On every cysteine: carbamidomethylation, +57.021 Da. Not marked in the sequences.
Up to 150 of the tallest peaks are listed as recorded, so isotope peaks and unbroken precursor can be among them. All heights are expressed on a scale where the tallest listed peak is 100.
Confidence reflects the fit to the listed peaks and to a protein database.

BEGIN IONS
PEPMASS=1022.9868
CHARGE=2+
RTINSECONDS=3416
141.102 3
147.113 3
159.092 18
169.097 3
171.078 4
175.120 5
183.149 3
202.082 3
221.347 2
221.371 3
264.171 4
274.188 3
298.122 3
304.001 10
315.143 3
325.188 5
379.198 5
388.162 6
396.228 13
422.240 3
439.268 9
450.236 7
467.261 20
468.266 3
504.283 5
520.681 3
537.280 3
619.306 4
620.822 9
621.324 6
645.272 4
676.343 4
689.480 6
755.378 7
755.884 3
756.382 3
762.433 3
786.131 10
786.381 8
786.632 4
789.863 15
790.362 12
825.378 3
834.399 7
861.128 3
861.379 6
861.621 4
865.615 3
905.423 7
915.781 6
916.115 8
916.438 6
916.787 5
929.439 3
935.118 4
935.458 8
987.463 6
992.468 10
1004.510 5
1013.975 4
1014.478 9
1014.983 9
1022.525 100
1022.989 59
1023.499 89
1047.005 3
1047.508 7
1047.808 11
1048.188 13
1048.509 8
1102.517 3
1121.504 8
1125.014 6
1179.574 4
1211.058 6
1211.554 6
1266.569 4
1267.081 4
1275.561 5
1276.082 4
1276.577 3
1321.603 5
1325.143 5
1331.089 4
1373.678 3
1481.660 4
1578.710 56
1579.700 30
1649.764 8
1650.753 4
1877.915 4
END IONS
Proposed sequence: APLNAPCSLESASQDTEVR [secure]
Formula: C83H137N25O33S
Precursor mass error: +2.9 ppm
Matched intensity: 49%
Cleavages seen: 14 of 18
Source protein: Tyrosine-protein phosphatase non-receptor type (PTPN1, A0AAA9TFV5)
Residues: 354-372
Measured neutral mass: 2043.959 Da
Residues whose order the peaks leave open: L3-N4, S8-L9, S13-Q14, T16-E17
Ions assigned:
ion	m/z
a2+	141.102
b2+	169.097
y1+	175.120
b3-H2O+	264.171
y2+	274.188
internal PLN	325.188
b4-NH3+	379.198
b4+	396.228
a5+	439.268
b5-NH3+	450.236
b5+	467.261
b5+ iso1	468.266
y4+	504.283
y5+	619.306
y14++	789.863
y14++ iso1	790.362
y15++	825.378
y7+	834.399
y8+	905.423
y18++	987.463
y9+	992.468
p-H2O++	1013.975
p-NH3++	1014.478
p-NH3++ iso1	1014.983
p++	1022.989
p++ iso1	1023.499
y10+	1121.504
y12+	1321.603
y13+	1481.660
y14+	1578.710
y15+	1649.764
y15+ iso1	1650.753

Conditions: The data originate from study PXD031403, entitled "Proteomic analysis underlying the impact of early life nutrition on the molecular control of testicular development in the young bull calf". Sample source (organism): Bos taurus. Sample details: material: testes parenchyma. Protein digestion was performed with trypsin. Acquisition: HCD on Q Exactive.